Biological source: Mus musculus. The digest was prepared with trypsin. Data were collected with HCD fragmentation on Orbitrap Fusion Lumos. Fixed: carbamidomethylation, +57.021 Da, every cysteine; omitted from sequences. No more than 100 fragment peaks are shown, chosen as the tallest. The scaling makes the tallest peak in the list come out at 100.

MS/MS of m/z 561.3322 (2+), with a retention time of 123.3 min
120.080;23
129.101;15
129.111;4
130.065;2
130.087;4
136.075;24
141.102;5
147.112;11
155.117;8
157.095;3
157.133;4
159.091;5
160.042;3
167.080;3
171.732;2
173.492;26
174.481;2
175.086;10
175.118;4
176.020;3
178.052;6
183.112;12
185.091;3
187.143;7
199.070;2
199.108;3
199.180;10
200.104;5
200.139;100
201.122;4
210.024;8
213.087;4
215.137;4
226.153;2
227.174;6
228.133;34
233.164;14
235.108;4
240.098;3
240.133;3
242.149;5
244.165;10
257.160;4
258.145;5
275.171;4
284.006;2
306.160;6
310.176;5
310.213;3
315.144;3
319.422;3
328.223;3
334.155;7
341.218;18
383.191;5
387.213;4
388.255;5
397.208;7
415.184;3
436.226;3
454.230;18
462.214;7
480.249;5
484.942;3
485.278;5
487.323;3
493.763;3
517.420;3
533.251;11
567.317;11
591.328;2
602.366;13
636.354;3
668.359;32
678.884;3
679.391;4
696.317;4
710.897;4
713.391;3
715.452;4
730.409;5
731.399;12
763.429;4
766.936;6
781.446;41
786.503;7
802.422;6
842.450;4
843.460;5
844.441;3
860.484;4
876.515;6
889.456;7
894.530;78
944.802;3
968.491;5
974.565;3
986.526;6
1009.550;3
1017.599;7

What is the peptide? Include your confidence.
NILLTIGSYK
Reliability: 99%

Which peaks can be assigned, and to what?
147.112 (y(1)), 310.176 (y(2)), 397.208 (y(3)), 454.230 (y(4)), 567.317 (y(5)), 668.359 (y(6)), 781.446 (y(7)), 894.530 (y(8)), 228.133 (b(2)), 341.218 (b(3)), 129.101 (y(1)-H2O), 130.087 (y(1)-NH3), 763.429 (y(7)-H2O), 876.515 (y(8)-H2O), 200.139 (a(2)), 187.143 (int. LT-CO), 199.180 (int. IL-CO), 215.137 (int. LT), 227.174 (int. IL), 240.133 (int. IGS-H2O), 258.145 (int. IGS), 310.213 (int. LLT-H2O), 328.223 (int. LLT), 136.075 (immonium Y)

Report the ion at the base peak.
The ion a(2) accounts for m/z 200.139: the first 2 residues (NI), charge 1+, minus CO.